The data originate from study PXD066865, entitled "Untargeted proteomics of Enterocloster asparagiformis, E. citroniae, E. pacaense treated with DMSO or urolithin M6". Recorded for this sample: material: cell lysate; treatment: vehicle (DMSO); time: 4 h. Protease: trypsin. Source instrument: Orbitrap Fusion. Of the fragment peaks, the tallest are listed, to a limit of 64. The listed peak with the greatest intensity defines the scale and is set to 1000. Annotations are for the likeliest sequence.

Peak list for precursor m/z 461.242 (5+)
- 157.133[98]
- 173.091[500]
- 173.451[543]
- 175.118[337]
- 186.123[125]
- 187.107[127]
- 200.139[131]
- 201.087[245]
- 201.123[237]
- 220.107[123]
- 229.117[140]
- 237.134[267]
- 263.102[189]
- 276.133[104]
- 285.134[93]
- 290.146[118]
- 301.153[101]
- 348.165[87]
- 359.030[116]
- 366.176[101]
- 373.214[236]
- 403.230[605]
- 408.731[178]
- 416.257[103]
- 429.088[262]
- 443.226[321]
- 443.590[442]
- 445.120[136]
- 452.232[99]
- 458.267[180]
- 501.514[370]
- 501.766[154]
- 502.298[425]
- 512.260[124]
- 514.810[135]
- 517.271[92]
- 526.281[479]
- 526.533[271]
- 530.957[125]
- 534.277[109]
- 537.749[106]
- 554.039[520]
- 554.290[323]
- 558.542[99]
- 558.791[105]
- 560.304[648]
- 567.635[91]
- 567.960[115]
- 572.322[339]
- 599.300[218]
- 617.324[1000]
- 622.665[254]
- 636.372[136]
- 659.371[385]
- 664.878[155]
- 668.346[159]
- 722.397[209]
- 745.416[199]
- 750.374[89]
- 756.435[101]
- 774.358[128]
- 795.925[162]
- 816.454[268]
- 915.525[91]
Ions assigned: 617.32 [y5] | 403.23 [y3] | 173.09 [a2] | 443.59 [y12^3+] | 502.30 [y4] | 572.32 [y10^2+] | 175.12 [y1] | 816.45 [y7] | 237.13 [int VH] | 622.67 [y16^3+] | 201.09 [b2] | 201.12 [int EV-28] | 373.21 [y6^2+] | 722.40 [y13^2+] | 745.42 [y6] | 263.10 [int FD] | 458.27 [y8^2+] | 408.73 [y7^2+] | 795.93 [y14^2+] | 668.35 [y17^3+] | 664.88 [y12^2+] | 229.12 [int EV] | 636.37 [y11^2+] | 514.81 [y9^2+] | 200.14 [int AK] | 530.96 [y14^3+] | 186.12 [int GK] | 512.26 [int VHFQ] | 290.15 [y2] | 276.13 [int FQ] | 301.15 [int DGK] | 366.18 [int EVH] | 285.13 [int HF] | 915.53 [y8] | 348.17 [b6-17^2+]
Match: AEVHFQFDGKDLVAKDVLDR
Estimated confidence: near certain, 99%
Modified residues: none
Chemical formula: C103H160N28O32
Theoretical neutral mass: 2301.1753 Da
Cleavages seen: 17 of 19
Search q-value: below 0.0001
Measured neutral mass: 2301.174 Da
Order not fixed by the main ion series: A1-E2, F5-Q6